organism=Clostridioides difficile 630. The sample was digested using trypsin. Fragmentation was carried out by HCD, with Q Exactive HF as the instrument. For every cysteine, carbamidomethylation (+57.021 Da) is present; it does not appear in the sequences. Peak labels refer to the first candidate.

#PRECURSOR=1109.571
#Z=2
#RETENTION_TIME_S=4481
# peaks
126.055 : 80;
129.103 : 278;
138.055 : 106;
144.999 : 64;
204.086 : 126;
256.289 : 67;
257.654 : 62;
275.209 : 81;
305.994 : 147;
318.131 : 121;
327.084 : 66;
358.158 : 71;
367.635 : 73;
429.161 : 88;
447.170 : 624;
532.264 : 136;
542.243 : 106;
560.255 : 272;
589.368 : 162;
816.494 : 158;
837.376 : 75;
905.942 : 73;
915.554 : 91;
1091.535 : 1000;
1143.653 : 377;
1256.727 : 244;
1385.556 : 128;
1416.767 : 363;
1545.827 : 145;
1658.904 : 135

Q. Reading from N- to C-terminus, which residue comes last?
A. Lysine [K].

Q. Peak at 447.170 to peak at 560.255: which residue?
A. The spacing of 113.085 matches leucine or isoleucine (L/I), whose residue mass is 113.084.

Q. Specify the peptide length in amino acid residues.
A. 19 residues in total.

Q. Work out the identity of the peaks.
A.
129.103 y1-H2O
275.209 y2
318.131 b3
429.161 b4-H2O
447.170 b4
532.264 a5
542.243 b5-H2O
560.255 b5
589.368 y5
816.494 y7
915.554 y8
1143.653 y10
1256.727 y11
1416.767 y12
1545.827 y13
1658.904 y14

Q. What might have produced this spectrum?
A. TTDEILECINNVNINSIKK (confidence 0.99)

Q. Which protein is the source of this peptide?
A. Peptidase, M16 family (CD630_13200, Q18BI7), residues 370 to 388.

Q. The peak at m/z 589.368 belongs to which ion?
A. m/z 589.368 is identified as y5, representing the last 5 residues (NSIKK), charge 1+.